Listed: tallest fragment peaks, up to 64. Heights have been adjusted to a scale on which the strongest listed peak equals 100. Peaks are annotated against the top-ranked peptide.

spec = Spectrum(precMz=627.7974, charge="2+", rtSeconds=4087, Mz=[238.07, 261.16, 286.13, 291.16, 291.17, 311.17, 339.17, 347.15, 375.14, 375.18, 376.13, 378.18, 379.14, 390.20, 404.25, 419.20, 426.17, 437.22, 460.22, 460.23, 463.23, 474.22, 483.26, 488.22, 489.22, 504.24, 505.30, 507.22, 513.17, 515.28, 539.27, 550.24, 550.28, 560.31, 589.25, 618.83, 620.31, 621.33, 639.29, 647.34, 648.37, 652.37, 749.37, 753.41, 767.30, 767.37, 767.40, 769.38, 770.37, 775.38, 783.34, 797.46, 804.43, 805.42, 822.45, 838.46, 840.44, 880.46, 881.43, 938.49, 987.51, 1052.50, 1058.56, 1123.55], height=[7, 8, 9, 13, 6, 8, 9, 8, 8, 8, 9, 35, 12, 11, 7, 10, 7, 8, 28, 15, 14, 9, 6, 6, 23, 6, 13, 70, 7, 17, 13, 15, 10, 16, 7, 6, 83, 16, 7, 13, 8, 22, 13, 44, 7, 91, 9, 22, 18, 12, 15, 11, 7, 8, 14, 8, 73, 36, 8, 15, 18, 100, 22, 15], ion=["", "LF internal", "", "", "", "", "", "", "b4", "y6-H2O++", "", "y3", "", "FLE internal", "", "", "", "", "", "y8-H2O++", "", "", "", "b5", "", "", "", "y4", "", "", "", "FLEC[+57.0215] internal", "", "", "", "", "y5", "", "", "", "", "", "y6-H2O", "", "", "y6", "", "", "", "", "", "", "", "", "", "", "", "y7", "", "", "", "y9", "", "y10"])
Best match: MADGLFLEC[+57.0215]AK
Probability correct: 99%
Modified residues: carbamidomethylation on C9; Formula: C54H87N13O17S2; Theoretical neutral mass: 1253.5784 Da; Error: +1.4 ppm; Matched intensity: 44%; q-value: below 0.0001; Stretches of unproven order: D3-G4, C9-K11

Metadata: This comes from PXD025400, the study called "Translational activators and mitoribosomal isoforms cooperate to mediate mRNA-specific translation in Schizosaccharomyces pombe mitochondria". The sample was sourced from Schizosaccharomyces pombe 927. Cleaved with trypsin. MS instrument: timsTOF Pro.